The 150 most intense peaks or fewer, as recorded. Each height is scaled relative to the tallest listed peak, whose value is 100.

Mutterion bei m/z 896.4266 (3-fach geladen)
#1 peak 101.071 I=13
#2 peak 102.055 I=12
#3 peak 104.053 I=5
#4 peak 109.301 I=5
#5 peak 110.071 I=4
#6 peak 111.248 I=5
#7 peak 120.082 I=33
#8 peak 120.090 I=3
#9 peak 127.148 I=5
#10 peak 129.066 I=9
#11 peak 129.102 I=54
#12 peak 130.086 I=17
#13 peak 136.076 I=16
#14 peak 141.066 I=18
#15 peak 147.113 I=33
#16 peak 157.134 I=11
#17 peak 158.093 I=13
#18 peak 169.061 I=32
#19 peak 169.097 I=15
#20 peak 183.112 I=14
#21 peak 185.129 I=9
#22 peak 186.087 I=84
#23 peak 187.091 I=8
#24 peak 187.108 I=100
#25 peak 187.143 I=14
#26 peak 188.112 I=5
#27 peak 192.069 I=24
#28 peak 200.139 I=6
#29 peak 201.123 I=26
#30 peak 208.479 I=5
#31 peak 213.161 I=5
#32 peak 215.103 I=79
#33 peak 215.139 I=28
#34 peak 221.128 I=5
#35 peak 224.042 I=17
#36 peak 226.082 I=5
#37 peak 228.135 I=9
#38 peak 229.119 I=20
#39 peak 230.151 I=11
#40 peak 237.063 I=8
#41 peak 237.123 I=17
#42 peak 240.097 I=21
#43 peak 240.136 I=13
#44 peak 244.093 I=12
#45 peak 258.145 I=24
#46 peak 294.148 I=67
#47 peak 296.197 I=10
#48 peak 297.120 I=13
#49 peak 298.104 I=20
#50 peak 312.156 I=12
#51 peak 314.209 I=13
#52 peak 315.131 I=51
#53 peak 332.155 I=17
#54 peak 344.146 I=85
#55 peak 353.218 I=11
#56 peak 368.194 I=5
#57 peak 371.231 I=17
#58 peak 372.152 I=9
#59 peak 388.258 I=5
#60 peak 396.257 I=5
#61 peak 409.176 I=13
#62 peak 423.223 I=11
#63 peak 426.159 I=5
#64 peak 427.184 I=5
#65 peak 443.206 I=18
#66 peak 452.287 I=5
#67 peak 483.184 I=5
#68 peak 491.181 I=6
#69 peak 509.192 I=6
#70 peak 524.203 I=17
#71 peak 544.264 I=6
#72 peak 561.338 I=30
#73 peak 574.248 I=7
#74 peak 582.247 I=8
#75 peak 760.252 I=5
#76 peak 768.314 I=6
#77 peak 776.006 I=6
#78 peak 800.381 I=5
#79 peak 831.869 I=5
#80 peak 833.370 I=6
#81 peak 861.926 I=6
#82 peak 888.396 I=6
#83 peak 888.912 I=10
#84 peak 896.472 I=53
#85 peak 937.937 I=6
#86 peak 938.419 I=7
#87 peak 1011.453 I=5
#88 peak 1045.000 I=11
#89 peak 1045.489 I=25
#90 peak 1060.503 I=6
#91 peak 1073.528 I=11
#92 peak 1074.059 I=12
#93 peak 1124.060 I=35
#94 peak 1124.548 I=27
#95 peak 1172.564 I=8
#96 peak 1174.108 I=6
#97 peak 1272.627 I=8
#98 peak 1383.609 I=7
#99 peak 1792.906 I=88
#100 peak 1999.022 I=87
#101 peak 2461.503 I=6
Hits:
1. ANEQGVTLVINTDAHNIEMLDDM(+15.99)K, 0.90
Modifications: oxidation on M23; Molecular formula: C111H183N31O42S2; Calculated mass: 2686.2578 Da; Precursor mass error: +0.1 ppm; Matched intensity: 39%; Bond coverage: 10 of 23; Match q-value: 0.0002; Protein's organism: Bacillus subtilis; Measured neutral mass: 2686.258 Da
Peaks accounted for:
mz,ion
101.071,imm. Q
102.055,imm. E
104.053,imm. M
110.071,imm. H
129.102,y1-H2O
130.086,y1-NH3
147.113,y1
158.093,a2
169.061,b2-NH3
186.087,b2
187.091,b2 iso1
230.151,y2-CH4SO
240.136,internal-GVT-H2O
258.145,internal-GVT
294.148,y2
296.197,internal-VTL-H2O
297.120,b3-H2O
298.104,b3-NH3
314.209,internal-VTL
315.131,b3
344.146,internal-LDD
371.231,internal-GVTL
372.152,internal-NEQ
409.176,y3
426.159,b4-NH3
483.184,b5-NH3
491.181,internal-LDDM(+15.99)
524.203,y4
582.247,b6-NH3
831.869,y14++
833.370,y7-CH4SO
888.396,y15++
937.937,y16++
1045.000,y18++
1060.503,y9-CH4SO
1073.528,b20-H2O++

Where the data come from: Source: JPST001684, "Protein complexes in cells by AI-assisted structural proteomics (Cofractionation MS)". Source organism: Bacillus subtilis subsp. subtilis str. 168. Sample details: strain: 168. Cleaved with trypsin. Tandem mass spectra were obtained on Q Exactive.